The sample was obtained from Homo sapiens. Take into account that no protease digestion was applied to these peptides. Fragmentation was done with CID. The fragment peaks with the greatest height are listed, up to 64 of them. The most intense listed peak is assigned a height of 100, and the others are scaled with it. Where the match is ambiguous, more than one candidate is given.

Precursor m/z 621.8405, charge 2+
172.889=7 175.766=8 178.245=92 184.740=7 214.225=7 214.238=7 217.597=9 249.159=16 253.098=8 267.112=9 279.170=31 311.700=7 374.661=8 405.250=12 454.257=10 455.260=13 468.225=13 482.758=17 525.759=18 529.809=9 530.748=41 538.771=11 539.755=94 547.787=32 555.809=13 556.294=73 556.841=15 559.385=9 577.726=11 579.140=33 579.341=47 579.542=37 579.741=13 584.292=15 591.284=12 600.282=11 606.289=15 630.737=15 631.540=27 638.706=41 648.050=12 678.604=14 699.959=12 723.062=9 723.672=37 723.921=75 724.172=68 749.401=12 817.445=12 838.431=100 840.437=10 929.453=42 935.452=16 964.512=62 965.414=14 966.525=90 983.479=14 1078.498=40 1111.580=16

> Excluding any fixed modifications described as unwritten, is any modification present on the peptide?
No, none.

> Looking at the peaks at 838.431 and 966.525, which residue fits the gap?
Observed difference: 128.094. Matching residue: lysine (K). Residue mass: 128.095.

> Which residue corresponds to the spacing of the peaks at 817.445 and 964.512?
Gap 147.067: phenylalanine (F), residue mass 147.068.

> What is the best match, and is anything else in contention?
IYKPVTDFFL (prob. 99%)

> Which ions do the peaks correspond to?
a2 at 249.159, y2 at 279.170, b3 at 405.250, b8²⁺ at 482.758, b9-NH3²⁺ at 547.787, b9²⁺ at 556.294, b7 at 817.445, y7 at 838.431, b8 at 964.512, y8 at 966.525, b9 at 1111.580

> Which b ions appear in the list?
b3, b7, b8 and b9.